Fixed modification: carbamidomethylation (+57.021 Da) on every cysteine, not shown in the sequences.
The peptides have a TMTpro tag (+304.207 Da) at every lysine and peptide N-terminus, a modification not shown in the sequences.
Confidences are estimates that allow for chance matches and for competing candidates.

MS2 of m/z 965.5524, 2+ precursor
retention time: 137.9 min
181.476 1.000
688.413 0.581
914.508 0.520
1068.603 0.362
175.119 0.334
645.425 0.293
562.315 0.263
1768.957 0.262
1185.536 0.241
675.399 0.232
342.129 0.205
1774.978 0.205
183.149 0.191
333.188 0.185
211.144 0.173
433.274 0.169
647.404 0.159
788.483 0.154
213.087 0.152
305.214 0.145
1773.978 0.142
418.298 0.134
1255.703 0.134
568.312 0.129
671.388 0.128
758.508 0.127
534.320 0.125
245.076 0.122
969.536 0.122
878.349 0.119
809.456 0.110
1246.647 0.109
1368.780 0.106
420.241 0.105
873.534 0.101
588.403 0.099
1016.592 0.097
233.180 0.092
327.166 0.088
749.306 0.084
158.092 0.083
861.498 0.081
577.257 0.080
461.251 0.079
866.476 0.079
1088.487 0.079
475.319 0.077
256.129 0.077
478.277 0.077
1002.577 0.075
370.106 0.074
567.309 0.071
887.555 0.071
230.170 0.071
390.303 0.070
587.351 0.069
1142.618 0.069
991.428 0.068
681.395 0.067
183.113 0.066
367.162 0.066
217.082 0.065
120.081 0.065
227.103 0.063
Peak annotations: y1+ at 175.119 | y4+ at 478.277 | y6+ at 688.413 | y8+ at 914.508 | y10+ at 1142.618 | y11+ at 1255.703 | y12+ at 1368.780 | b1+ at 433.274 | b2+ at 562.315 | b3+ at 675.399 | b4+ at 788.483 | b5+ at 887.555 | b6+ at 1016.592 | y1-NH3+ at 158.092 | y4-NH3+ at 461.251 | y6-NH3+ at 671.388 | a2+ at 534.320 | a3+ at 647.404 | imm. F at 120.081 | cleaved tag at 305.214
Putative peptide: QEILVEPEPLFGVR
Match confidence: 99%
Modified residues: only the fixed ones; Monoisotopic mass: 1929.0896 Da; Bonds covered: 9 of 13; From protein: UBX domain-containing protein 7 (Ubxn7, Q6P5G6); Taxon: Mus musculus

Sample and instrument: The study covers Homo sapiens and Mus musculus. Sample details: run type: fraction series; material: hippocampus; tmt channels: wild type and Crbn knockout mice (4 each); fraction: 4. The proteins had been digested by trypsin. Instrument and fragmentation method: Orbitrap Eclipse, HCD.